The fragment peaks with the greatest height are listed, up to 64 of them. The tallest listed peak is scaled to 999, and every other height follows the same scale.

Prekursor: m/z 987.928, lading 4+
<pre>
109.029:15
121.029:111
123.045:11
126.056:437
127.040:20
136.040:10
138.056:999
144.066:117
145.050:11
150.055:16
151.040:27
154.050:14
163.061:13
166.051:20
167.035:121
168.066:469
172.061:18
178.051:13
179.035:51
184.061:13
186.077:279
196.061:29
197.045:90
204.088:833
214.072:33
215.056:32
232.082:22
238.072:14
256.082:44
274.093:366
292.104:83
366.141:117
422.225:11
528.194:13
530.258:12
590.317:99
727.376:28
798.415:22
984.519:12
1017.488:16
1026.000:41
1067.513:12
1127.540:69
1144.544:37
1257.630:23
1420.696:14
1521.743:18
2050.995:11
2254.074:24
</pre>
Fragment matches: 422.225: y4, 590.317: y6, 727.376: y7, 798.415: y8, 984.519: y10, 1144.544: y11, 1257.630: y12, 1420.696: y13, 1521.743: y14, 530.258: b5, 138.056: oxonium HexNAc fragment, 144.066: oxonium HexNAc fragment, 168.066: oxonium HexNAc-2H2O, 186.077: oxonium HexNAc-H2O, 204.088: oxonium HexNAc, 274.093: oxonium NeuAc-H2O, 292.104: oxonium NeuAc, 366.141: oxonium HexHexNAc, 528.194: oxonium Hex2HexNAc, 1026.000: Y0++, 1127.540: Y1++, 2050.995: Y0, 2254.074: Y1
What it could be:
1. SSLNQTYIC(+57.02)SVAHPASSTK, glycosylated (about 1898 Da of glycan, composition uncertain) (0.90)

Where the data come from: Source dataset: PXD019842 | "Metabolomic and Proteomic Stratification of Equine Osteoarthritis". Taxon: Equus caballus. Conditions of this sample: material: synovial fluid; extract: native (no depletion). Digested with trypsin. Instrument of acquisition: Q Exactive.